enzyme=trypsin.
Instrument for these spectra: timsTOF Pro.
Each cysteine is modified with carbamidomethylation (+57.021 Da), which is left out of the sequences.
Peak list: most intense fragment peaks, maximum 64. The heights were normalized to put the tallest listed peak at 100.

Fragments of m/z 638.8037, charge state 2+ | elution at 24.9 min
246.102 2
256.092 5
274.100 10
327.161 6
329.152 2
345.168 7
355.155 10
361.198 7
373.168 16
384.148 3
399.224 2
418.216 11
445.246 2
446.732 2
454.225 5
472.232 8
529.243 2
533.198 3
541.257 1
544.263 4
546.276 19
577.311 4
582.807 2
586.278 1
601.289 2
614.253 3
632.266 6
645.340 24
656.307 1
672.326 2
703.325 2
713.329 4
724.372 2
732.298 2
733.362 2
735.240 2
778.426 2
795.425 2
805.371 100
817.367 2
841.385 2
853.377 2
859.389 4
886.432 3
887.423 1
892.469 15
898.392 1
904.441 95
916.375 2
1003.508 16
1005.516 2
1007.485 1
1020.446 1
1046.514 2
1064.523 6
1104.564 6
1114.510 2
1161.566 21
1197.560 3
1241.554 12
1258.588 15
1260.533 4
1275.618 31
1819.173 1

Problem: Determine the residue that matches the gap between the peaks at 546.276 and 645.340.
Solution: It works out to 99.064, which fits valine (V) (residue mass 99.068).

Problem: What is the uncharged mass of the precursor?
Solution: 1275.593 Da, calculated as (m/z − 1.00728) × 2.

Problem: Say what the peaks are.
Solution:
361.20 y2
418.22 y3
546.28 y4
645.34 y5
805.37 y6
904.44 y7
1003.51 y8
1104.56 y9
274.10 b3
373.17 b4
472.23 b5
632.27 b6
859.39 b8
529.24 y4-NH3
887.42 y7-NH3
544.26 y9-NH3 2+
601.29 y10-H2O 2+
256.09 b3-H2O
355.16 b4-H2O
454.23 b5-H2O
614.25 b6-H2O
713.33 b7-H2O
841.39 b8-H2O
898.39 b9-H2O
246.10 a3

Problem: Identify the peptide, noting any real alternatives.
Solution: GDTVVCVQGWR
How sure: 0.99
Another precursor seems to contribute: NPGDPAFSELTK, 2+, precursor 638.31. Ions: b4 384.15, y5 577.31, y8 892.47, y10 1064.52, y11 1161.57